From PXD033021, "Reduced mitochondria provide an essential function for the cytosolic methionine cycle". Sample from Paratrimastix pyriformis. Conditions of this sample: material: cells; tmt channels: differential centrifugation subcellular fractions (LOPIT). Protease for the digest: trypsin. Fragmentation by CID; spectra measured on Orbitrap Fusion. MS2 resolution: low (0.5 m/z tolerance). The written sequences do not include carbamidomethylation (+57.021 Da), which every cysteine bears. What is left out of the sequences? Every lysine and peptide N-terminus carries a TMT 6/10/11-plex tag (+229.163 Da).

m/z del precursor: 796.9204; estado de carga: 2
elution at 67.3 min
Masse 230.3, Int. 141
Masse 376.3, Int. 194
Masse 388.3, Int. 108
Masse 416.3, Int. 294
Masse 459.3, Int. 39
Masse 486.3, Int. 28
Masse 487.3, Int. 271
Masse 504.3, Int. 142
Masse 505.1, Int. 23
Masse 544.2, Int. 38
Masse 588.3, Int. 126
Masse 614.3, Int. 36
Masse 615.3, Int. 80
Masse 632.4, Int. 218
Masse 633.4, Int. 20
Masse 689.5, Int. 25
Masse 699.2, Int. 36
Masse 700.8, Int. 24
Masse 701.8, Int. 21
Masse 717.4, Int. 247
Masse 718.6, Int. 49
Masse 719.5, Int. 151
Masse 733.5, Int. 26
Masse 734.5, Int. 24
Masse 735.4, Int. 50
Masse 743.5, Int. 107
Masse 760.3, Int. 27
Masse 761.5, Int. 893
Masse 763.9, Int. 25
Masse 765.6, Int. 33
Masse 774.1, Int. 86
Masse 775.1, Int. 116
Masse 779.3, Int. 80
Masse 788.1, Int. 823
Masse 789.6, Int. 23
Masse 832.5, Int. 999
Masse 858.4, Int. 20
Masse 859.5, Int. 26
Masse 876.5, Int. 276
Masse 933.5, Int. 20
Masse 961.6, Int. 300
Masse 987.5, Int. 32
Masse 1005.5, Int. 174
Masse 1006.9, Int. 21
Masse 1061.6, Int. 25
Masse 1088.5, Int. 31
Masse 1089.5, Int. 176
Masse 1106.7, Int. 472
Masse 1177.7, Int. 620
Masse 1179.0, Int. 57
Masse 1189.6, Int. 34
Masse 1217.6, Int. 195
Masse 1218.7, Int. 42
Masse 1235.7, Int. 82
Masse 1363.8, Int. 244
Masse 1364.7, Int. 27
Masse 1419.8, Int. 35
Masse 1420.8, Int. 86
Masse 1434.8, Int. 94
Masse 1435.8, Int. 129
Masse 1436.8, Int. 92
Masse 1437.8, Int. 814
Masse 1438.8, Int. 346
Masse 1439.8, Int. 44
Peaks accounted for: 376.3 is y1 +K, 504.3 is y2 +Q, 632.4 is y3 +Q, 761.5 is y4 +E, 876.5 is y5 +D, 1005.5 is y6 +E, 1106.7 is y7 +T, 1177.7 is y8 +A, 416.3 is b1 +W, 487.3 is b2 +A, 588.3 is b3 +T, 717.4 is b4 +E, 832.5 is b5 +D, 961.6 is b6 +E, 1089.5 is b7 +Q, 1217.6 is b8 +Q, 486.3 is y2-H2O, 614.3 is y3-H2O, 615.3 is y3-NH3, 743.5 is y4-H2O, 858.4 is y5-H2O, 859.5 is y5-NH3, 987.5 is y6-H2O, 1088.5 is y7-H2O, 388.3 is a1, 459.3 is a2, 689.5 is a4, 933.5 is a6, 1061.6 is a7, 1189.6 is a8, 788.1 is precursor-H2O^2, 505.1 is y2 13C, 633.4 is y3 13C, 1218.7 is b8 13C
Assignment: WATEDEQQK [99%]
Molecular formula: C64[13C]8H111N15[15N]2O23 | Theoretical neutral mass: 1591.8248 Da | Error: +0.9 ppm | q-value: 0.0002 | Source protein: Pre-mRNA-splicing factor cwc2 (PAPYR_5038, A0ABQ8UKN5) | Position in protein: 198-206 | Taxon: Paratrimastix pyriformis